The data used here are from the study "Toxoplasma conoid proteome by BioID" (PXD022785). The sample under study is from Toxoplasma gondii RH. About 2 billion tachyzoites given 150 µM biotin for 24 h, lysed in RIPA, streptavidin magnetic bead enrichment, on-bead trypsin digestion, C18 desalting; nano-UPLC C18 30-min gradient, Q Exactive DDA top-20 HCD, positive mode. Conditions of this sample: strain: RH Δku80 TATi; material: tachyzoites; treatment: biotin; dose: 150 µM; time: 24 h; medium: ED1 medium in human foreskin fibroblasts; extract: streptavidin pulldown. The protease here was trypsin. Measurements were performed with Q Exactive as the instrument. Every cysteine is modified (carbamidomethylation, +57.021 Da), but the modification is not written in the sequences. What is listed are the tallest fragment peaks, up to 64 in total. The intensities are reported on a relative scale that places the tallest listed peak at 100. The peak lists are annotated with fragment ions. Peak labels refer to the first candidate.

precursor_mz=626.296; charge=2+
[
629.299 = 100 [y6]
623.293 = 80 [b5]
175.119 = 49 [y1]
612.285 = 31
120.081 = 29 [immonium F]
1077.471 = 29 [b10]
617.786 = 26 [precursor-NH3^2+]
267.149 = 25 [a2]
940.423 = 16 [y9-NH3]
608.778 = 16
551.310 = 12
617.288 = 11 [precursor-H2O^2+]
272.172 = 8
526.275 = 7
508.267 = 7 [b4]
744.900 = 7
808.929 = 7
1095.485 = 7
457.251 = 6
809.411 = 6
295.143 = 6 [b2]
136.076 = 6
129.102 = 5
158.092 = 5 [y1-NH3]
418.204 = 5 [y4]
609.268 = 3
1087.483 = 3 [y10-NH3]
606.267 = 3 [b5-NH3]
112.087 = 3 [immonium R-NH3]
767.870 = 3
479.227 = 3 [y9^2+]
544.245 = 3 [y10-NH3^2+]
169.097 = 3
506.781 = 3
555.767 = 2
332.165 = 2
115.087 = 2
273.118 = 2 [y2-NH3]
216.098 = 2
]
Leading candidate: FFGRDPNAGDR 0.99
Modifications: none
Formula: C54H78N18O17
Theoretical neutral mass: 1250.5792 Da
Intensity explained: 74%
Cleavages seen: 5 of 10
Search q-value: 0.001
Residues the ladder does not order: G3-R4, P6-N7, A8-D10